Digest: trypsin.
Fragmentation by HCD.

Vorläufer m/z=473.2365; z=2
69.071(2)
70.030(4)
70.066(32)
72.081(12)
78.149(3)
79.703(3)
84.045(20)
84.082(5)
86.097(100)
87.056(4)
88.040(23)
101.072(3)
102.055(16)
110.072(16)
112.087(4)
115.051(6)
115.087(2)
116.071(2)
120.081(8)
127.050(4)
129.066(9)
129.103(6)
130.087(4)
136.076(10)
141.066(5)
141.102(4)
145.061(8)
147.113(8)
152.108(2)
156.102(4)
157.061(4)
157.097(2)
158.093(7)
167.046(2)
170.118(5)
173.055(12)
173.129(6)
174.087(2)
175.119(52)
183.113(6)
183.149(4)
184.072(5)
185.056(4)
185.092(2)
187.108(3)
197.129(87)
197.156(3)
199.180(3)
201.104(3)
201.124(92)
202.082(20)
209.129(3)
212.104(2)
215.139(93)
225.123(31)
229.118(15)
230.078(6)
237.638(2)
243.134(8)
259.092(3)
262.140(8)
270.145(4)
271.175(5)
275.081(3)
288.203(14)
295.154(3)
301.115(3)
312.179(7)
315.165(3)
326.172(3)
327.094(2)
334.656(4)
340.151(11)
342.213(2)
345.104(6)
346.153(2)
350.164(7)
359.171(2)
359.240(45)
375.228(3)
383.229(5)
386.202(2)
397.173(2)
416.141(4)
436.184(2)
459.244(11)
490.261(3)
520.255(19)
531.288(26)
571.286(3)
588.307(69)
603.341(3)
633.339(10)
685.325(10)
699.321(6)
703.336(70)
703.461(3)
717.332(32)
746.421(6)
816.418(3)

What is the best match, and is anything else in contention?
ELDGGDALR, near certain

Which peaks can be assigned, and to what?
{"84.05": "immonium E-H2O", "86.10": "immonium L/I", "87.06": "int(GG-CO)", "88.04": "immonium D", "102.06": "a1", "112.09": "immonium R-NH3", "115.05": "int(GG)", "145.06": "int(DG-CO)", "158.09": "y1-NH3", "173.06": "int(DG)", "175.12": "y1", "201.12": "int(LD-CO)", "215.14": "a2", "225.12": "b2-H2O", "229.12": "int(LD)", "230.08": "int(DGG)", "237.64": "y4(2+)", "243.13": "b2", "271.18": "y2-NH3", "288.20": "y2", "301.12": "int(GGDA)", "340.15": "b3-H2O", "342.21": "y3-NH3", "345.10": "int(DGGD)", "359.24": "y3", "397.17": "b4-H2O", "531.29": "y5", "571.29": "y6-NH3", "588.31": "y6", "685.33": "y7-H2O", "703.34": "y7", "816.42": "y8"}

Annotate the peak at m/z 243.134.
Peak at m/z 243.134, assigned b2: the first 2 residues (EL), charge 1+.